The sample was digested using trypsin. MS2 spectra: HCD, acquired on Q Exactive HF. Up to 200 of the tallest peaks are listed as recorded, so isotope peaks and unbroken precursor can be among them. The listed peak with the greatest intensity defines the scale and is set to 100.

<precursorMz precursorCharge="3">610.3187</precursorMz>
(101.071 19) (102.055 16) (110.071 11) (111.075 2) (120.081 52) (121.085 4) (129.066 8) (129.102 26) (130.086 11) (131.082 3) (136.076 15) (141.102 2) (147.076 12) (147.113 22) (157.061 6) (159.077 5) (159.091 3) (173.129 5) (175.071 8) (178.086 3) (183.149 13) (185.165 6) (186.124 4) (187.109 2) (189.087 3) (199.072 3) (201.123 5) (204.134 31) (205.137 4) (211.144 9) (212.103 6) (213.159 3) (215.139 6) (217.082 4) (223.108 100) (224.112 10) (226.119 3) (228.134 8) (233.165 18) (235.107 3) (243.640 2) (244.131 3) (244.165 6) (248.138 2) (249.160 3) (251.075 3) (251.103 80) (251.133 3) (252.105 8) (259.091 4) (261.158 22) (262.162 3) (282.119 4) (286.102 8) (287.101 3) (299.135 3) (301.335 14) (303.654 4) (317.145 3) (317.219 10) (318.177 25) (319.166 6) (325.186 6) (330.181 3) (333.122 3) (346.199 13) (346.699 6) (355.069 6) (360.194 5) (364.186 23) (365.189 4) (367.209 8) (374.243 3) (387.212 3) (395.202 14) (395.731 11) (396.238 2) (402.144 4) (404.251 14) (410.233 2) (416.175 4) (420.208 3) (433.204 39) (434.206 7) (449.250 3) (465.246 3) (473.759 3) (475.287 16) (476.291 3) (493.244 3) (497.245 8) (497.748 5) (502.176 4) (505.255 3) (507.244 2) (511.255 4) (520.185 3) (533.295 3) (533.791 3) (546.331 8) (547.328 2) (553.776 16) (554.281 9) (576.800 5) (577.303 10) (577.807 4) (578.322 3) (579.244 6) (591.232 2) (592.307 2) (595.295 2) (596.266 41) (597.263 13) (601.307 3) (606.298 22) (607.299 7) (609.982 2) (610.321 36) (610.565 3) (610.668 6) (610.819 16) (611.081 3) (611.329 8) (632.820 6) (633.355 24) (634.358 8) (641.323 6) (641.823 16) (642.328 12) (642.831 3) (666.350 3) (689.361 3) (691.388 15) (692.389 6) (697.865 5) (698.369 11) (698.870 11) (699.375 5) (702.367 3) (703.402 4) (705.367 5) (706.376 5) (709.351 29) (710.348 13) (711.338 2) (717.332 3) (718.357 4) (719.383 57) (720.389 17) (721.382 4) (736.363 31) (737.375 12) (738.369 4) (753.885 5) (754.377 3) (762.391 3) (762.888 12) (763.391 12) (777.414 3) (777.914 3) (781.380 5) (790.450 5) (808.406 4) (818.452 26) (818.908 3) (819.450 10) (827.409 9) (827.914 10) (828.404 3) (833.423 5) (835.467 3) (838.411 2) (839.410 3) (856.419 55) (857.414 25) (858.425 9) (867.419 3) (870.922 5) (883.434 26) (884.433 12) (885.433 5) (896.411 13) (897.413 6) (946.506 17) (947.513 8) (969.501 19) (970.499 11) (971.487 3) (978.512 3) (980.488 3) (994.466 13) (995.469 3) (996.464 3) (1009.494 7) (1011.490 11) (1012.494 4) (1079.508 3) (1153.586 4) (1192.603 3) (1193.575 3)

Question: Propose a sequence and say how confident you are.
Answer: LSGHPNIVQFCSAASIGK
Probability: 0.99

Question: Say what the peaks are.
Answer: Q immonium at 101.071 | H immonium at 110.071 | H immonium isotope at 111.075 | F immonium at 120.081 | F immonium isotope at 121.085 | y1-H2O at 129.102 | y1-NH3 at 130.086 | y1 at 147.113 | a2 at 173.129 | y2-H2O at 186.124 | y2-NH3 at 187.109 | b2 at 201.123 | y2 at 204.134 | y2 isotope at 205.137 | int SGH at 282.119 | b6^2+ at 303.654 | int SAAS at 317.145 | y3 at 317.219 | int PNI at 325.186 | int CSAA at 333.122 | b7^2+ at 360.194 | a4 at 367.209 | b4 at 395.202 | y4 at 404.251 | b9-NH3^2+ at 465.246 | b9^2+ at 473.759 | y5 at 475.287 | y5 isotope at 476.291 | y10-H2O^2+ at 497.245 | y10-H2O^2+ isotope at 497.748 | b6 at 606.298 | b6 isotope at 607.299 | prec^3+ at 610.321 | y7 at 633.355 | y7 isotope at 634.358 | a7 at 691.388 | a7 isotope at 692.389 | y8-H2O at 718.357 | b7 at 719.383 | b7 isotope at 720.389 | y8 at 736.363 | b8 at 818.452 | b8 isotope at 819.450 | y9 at 883.434 | y9 isotope at 884.433 | y9 2nd isotope at 885.433 | b9 at 946.506 | b9 isotope at 947.513 | y10-NH3 at 994.466 | y10-NH3 isotope at 995.469 | y10-NH3 2nd isotope at 996.464 | y10 at 1011.490 | y10 isotope at 1012.494

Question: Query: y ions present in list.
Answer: y1, y2, y3, y4, y5, y7, y8, y9 and y10.

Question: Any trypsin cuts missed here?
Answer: Zero missed sites.